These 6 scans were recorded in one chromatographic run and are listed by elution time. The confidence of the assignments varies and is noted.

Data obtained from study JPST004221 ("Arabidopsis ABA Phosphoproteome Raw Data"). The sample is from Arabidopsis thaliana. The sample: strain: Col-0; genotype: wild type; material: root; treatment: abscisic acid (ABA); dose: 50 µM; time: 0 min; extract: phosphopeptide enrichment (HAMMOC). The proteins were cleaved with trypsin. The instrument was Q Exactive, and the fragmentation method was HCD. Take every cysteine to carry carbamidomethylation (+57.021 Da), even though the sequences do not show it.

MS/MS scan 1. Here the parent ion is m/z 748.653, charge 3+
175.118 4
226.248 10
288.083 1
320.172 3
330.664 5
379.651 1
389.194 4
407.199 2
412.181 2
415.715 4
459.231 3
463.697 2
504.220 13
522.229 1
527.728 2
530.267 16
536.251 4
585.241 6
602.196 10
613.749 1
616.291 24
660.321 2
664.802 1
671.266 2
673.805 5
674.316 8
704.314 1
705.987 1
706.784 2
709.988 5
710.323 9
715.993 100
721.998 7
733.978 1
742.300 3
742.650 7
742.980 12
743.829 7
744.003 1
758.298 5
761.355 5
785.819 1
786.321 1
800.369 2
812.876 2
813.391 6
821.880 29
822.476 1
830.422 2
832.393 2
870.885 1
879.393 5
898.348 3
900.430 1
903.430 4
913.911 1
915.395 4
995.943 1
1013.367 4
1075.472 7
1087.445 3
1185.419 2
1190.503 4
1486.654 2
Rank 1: unassigned

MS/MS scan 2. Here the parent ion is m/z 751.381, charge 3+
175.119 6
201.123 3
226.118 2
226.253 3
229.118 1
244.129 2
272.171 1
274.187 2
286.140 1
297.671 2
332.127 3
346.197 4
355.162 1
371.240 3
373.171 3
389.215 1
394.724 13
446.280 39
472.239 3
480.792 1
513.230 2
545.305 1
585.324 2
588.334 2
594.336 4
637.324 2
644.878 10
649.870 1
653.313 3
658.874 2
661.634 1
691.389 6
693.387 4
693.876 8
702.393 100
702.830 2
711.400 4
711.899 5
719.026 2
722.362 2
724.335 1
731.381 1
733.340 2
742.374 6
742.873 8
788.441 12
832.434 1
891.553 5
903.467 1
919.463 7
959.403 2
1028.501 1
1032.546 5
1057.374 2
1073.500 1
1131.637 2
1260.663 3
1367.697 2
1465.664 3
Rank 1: unassigned

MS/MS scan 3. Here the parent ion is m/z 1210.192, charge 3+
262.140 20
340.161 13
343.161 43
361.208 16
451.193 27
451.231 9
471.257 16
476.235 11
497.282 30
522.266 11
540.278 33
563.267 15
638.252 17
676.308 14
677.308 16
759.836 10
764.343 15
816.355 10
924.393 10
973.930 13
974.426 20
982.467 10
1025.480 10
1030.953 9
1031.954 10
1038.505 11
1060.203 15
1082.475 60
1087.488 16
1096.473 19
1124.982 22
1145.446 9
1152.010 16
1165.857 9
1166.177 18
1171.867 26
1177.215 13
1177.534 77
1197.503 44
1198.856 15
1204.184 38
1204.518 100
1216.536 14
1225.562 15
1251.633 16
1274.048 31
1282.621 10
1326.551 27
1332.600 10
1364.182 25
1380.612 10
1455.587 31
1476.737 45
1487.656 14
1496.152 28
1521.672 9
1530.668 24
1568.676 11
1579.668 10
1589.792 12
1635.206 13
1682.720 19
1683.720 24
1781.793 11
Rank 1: not identified

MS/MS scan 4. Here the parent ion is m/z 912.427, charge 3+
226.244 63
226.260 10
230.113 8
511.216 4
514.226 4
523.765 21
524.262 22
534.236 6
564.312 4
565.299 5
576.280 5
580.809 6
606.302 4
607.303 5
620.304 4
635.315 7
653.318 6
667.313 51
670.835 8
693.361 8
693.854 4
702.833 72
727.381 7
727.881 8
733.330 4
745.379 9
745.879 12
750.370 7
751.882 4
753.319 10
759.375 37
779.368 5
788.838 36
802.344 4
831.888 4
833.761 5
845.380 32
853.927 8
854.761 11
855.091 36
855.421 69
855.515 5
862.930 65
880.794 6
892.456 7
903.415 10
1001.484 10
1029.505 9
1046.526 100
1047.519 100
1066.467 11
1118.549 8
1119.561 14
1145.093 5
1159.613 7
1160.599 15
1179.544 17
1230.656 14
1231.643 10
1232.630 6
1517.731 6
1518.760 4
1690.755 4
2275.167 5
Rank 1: no reliable match

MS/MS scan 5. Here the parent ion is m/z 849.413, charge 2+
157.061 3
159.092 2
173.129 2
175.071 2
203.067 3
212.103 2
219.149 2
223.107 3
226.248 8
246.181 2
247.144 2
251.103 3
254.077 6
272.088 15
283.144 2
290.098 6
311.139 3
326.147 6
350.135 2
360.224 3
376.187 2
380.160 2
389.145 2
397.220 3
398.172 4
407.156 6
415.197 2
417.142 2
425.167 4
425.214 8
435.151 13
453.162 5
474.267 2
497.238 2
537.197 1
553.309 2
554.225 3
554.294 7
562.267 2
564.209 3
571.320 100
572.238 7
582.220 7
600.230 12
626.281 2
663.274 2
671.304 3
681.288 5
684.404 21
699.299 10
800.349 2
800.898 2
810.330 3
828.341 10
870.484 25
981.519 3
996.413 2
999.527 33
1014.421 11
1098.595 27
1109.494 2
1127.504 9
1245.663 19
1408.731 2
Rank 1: not identified

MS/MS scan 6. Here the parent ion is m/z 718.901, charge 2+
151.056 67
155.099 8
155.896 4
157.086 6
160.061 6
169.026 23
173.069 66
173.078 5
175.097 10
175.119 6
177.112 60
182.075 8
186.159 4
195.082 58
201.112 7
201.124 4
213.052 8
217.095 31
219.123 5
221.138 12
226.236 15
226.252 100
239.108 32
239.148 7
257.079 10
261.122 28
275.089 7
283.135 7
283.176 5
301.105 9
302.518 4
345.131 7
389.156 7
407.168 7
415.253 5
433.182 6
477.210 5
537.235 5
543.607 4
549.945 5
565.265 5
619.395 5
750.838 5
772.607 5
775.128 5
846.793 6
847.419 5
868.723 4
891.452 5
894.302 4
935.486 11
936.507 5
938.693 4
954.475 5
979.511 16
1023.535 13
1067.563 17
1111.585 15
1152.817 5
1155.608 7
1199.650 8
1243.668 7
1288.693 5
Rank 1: unknown